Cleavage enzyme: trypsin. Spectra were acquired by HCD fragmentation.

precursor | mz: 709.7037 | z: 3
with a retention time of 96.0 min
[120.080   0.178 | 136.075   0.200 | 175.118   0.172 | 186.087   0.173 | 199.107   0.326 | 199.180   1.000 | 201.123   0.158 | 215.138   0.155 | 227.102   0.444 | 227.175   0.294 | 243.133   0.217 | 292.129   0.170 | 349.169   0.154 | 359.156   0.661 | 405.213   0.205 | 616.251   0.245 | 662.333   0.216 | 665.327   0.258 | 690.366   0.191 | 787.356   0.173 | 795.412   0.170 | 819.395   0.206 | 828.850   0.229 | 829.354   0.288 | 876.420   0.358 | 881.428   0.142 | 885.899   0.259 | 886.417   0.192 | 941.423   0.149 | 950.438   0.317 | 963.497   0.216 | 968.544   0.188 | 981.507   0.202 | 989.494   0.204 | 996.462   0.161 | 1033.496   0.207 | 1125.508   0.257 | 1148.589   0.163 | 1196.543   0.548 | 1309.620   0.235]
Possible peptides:
#1 AAIAHPSFVSIEEIEAIDSK | 90%
Monoisotopic mass: 2126.0895 Da
Intensity explained: 13%
Backbone bonds with an ion: 5 of 19
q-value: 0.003
Observed mass: 2126.089 Da
Termini: one end was not made by the enzyme
Residues whose order the peaks leave open: A1-F8, V9-S10, E12-I14, E15-I17, D18-K20
Labelled peaks: [(349.169, "y(3)"), (662.333, "y(6)"), (1033.496, "y(9)"), (795.412, "b(8)"), (981.507, "b(10)"), (963.497, "b(10)-18"), (120.080, "imm(F)")]